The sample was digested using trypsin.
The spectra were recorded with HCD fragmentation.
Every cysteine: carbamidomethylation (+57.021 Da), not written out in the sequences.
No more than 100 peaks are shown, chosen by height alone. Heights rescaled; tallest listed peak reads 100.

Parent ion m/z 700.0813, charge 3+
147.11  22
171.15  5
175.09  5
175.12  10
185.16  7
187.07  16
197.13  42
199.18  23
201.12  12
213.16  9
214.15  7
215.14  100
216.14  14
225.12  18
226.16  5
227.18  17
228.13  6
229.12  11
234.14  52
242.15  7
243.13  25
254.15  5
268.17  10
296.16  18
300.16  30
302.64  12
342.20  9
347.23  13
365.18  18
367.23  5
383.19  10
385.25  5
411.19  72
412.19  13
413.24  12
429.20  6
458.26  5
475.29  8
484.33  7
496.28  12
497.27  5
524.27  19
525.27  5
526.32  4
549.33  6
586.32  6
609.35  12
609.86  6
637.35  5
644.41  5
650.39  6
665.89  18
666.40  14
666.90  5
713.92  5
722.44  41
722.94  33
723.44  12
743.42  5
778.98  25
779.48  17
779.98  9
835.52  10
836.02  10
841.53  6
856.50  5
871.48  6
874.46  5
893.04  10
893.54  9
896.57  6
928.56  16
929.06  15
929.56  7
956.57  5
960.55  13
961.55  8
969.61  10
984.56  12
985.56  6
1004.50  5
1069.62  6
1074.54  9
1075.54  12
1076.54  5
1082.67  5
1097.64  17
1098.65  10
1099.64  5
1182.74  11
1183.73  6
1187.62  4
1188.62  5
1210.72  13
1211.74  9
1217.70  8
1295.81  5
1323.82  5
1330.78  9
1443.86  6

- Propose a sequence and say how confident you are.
  ELADLILLTRPFLQQISK
Probability: 99%

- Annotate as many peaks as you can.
  147.11 y1 | 187.07 internal-AD | 199.18 internal-LI-CO | 201.12 internal-IS | 214.15 internal-LQ-CO | 215.14 a2 | 216.14 y2-H2O | 225.12 b2-H2O | 227.18 internal-LI | 229.12 internal-DL | 234.14 y2 | 242.15 internal-LQ | 243.13 b2 | 296.16 b3-H2O | 300.16 internal-LAD | 342.20 internal-DLI | 347.23 y3 | 411.19 b4-H2O | 412.19 b4-H2O M+1 | 413.24 internal-LADL | 429.20 b4 | 458.26 y4-NH3 | 475.29 y4 | 524.27 b5-H2O | 525.27 b5-H2O M+1 | 586.32 y5-NH3 | 609.35 y10²⁺ | 609.86 y10²⁺ M+1 | 637.35 b6-H2O | 665.89 y11²⁺ | 666.40 y11²⁺ M+1 | 666.90 y11²⁺ M+2 | 713.92 y12-NH3²⁺ | 722.44 y12²⁺ | 722.94 y12²⁺ M+1 | 723.44 y12²⁺ M+2 | 778.98 y13²⁺ | 779.48 y13²⁺ M+1 | 779.98 y13²⁺ M+2 | 835.52 y14²⁺ | 836.02 y14²⁺ M+1 | 893.04 y15²⁺ | 893.54 y15²⁺ M+1 | 928.56 y16²⁺ | 929.06 y16²⁺ M+1 | 929.56 y16²⁺ M+2 | 960.55 y8 | 961.55 y8 M+1 | 1217.70 y10 | 1330.78 y11 | 1443.86 y12
Likely co-fragmented peptide: MASEPKPDLVVQIVVLAEDDLVKER (4+, m/z 699.13): 175.12 y1 | 644.41 y5 | 874.46 y7 | 1074.54 y9 | 1187.62 y10